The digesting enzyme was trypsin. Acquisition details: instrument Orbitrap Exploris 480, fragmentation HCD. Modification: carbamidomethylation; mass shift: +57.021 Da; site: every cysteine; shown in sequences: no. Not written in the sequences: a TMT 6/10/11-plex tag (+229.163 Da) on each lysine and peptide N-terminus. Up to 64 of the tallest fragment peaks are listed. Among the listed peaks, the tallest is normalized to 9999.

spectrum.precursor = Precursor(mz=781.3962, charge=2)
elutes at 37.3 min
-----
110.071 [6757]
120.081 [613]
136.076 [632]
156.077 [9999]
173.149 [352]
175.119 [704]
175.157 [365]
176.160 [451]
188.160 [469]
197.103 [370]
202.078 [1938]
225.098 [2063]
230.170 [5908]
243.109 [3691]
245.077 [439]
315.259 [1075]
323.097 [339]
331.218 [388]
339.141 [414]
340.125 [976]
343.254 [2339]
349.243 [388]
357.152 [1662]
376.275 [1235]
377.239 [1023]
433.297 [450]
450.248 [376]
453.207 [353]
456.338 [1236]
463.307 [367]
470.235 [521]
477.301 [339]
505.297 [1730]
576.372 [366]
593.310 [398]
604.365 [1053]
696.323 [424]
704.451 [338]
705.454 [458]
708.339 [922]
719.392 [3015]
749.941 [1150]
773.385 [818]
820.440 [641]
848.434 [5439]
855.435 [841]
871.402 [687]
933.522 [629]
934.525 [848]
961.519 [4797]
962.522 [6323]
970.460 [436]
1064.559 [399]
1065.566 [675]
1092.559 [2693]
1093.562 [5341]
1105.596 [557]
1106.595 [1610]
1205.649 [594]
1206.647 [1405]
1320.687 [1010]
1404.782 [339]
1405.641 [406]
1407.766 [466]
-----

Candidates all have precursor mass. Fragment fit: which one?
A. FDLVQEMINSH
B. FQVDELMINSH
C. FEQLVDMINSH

FQVDELMINSH, listed as B. Matched b and y ions: 8 for A, 12 for B and 8 for C.

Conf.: confident, 99%
Explained peaks: imm H = 110.071; imm F = 120.081; y1 = 156.077; y2-H2O = 225.098; intact tag = 230.170; y2 = 243.109; DE internal = 245.077; y3-H2O = 339.141; y3-NH3 = 340.125; a1 = 349.243; y3 = 357.152; b1 = 377.239; y4-NH3 = 453.207; y4 = 470.235; a2 = 477.301; b2 = 505.297; a3 = 576.372; b3 = 604.365; b4 = 719.392; a5 = 820.440; b5 = 848.434; a6 = 933.522; b6 = 961.519; a7 = 1064.559; b7 = 1092.559; b8 = 1205.649